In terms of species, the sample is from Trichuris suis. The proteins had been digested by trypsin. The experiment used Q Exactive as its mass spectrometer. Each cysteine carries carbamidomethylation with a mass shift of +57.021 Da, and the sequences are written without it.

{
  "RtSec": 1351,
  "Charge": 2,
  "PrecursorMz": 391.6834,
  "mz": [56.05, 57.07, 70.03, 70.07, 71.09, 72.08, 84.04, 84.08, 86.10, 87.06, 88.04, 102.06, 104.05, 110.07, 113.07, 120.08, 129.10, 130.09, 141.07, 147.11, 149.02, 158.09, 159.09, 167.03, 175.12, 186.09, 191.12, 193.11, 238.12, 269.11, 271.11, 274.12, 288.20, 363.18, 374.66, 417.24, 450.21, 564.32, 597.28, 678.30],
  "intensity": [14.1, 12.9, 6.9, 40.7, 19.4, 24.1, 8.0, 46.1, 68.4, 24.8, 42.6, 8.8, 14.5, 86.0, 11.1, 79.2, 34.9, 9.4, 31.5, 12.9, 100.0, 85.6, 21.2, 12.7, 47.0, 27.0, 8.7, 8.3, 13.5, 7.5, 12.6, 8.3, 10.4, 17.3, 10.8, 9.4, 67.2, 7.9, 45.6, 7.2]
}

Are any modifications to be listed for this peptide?
No reportable modification.

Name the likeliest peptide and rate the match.
NAFSGMR
Chance of being right: 0.98

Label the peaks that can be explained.
87.06 (a1) | 104.05 (M immonium) | 120.08 (F immonium) | 158.09 (a2) | 175.12 (y1) | 186.09 (b2) | 363.18 (y3) | 450.21 (y4) | 597.28 (y5)

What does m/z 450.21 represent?
The annotation at m/z 450.21 is y4, which stands for the last 4 residues (SGMR), charge 1+.

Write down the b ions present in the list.
b2.

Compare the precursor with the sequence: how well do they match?
The m/z should be 391.6843 in theory, so the error is -2.4 ppm.

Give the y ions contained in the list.
y1, y3, y4 and y5.